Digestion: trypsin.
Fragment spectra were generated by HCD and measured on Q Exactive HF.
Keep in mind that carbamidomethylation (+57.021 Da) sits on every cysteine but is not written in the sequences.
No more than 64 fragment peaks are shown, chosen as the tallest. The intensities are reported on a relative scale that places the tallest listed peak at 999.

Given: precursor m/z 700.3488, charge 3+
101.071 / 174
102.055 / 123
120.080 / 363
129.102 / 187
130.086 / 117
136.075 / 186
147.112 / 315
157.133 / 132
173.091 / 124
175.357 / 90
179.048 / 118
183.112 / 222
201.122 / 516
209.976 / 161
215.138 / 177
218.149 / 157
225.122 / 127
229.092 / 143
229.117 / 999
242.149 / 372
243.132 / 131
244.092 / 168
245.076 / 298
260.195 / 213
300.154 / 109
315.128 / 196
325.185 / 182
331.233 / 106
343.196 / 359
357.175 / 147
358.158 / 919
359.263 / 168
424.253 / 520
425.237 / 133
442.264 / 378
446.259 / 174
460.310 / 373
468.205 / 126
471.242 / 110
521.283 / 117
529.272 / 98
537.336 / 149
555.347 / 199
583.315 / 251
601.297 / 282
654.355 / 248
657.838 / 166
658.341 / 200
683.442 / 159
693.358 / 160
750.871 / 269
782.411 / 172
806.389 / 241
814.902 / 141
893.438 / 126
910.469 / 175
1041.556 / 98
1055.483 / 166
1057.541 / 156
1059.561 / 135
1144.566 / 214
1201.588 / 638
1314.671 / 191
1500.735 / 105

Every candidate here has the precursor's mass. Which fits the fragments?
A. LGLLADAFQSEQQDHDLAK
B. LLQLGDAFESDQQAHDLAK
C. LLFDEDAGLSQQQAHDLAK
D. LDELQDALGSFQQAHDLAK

Final answer: D, LDELQDALGSFQQAHDLAK. Ion matches (b and y): 5 for A, 8 for B, 8 for C and 22 for D.

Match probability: 99%
Marked peaks: 101.071 imm. Q | 102.055 imm. E | 120.080 imm. F | 129.102 y1-H2O | 130.086 y1-NH3 | 147.112 y1 | 201.122 a2 | 215.138 int. EL-CO | 218.149 y2 | 225.122 int. EL-H2O | 229.117 b2 | 242.149 int. LQ | 243.132 int. EL | 244.092 int. QD | 245.076 int. DE | 300.154 int. DAL | 315.128 int. QDA | 331.233 y3 | 357.175 int. LQD | 358.158 b3 | 446.259 y4 | 471.242 b4 | 529.272 y9++ | 583.315 y5 | 601.297 y11++ | 654.355 y6 | 657.838 y12++ | 658.341 y12++ iso1 | 693.358 y13++ | 750.871 y14++ | 782.411 y7 | 806.389 y15-NH3++ | 814.902 y15++ | 893.438 y8-NH3 | 910.469 y8 | 1057.541 y9 | 1144.566 y10 | 1201.588 y11 | 1314.671 y12 | 1500.735 y14